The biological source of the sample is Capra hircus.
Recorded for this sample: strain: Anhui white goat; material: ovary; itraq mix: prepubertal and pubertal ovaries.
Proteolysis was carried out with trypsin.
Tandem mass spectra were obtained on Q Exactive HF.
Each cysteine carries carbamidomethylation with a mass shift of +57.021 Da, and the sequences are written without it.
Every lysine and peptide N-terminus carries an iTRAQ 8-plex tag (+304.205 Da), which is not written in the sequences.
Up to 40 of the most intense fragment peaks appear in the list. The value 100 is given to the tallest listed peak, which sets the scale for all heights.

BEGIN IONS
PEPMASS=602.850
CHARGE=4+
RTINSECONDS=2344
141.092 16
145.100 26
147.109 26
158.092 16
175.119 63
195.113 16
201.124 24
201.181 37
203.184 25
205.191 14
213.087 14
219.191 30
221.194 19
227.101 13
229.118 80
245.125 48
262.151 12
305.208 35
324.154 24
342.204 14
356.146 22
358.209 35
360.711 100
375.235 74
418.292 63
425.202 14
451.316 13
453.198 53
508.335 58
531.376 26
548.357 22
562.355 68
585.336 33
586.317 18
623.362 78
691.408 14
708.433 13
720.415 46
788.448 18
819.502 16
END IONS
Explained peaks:
360.711  y4(2+)
623.362  y3
562.355  b4(2+)
418.292  b1
508.335  y2
453.198  int(PPEE)
720.415  y4
305.208  whole tag
531.376  b2
324.154  int(PPE)
788.448  b8(2+)
691.408  b3
451.316  y1
Proposed peptide: ILCKPPEEIPN[Deamidated]GK [99%]
Mods: deamidation on N11 | Monoisotopic mass: 2407.3913 Da | Matched intensity: 45% | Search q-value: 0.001 | Neutral mass: 2407.371 Da | Residues the ladder does not order: P5-E8